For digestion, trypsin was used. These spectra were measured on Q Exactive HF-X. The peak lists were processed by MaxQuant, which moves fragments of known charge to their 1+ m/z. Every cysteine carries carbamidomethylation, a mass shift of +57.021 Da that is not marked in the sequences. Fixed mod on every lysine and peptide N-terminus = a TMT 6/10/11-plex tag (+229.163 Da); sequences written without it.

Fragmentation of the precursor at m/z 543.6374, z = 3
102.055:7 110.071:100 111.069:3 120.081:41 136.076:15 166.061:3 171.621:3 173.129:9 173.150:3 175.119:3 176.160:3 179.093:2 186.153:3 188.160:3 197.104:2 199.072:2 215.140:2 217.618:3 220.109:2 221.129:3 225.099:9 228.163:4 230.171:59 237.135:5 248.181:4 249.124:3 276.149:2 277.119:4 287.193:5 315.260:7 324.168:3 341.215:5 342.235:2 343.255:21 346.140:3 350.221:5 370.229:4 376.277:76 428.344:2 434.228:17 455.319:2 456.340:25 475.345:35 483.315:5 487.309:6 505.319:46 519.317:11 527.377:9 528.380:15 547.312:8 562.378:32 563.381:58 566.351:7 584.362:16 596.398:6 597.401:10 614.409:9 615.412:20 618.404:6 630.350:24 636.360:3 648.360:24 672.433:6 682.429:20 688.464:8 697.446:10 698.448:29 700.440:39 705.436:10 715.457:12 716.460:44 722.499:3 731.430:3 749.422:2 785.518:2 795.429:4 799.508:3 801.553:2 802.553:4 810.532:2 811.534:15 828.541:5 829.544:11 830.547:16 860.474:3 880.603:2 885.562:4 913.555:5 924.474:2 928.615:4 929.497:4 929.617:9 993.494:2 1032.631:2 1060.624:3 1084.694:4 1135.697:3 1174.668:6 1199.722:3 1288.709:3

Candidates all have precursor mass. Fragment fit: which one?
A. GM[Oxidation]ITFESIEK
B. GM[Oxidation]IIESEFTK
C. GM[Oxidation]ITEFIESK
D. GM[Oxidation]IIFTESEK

It is A, GM[Oxidation]ITFESIEK. b and y ions matched: 10 for A, 4 for B, 7 for C and 5 for D.

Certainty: high, 99%
Fragment ions:
immonium E 102.055
immonium F 120.081
whole tag 230.171
b1 287.193
b2-CH4SO 370.229
y1 376.277
b2 434.228
b3-CH4SO 483.315
y2-H2O 487.309
y2 505.319
a3 519.317
b3 547.312
b4-CH4SO 584.362
y3 618.404
b4-H2O 630.350
b4 648.360
y4 705.436
b5-CH4SO 731.430
b5 795.429
b6-CH4SO 860.474
b6 924.474
b7-H2O 993.494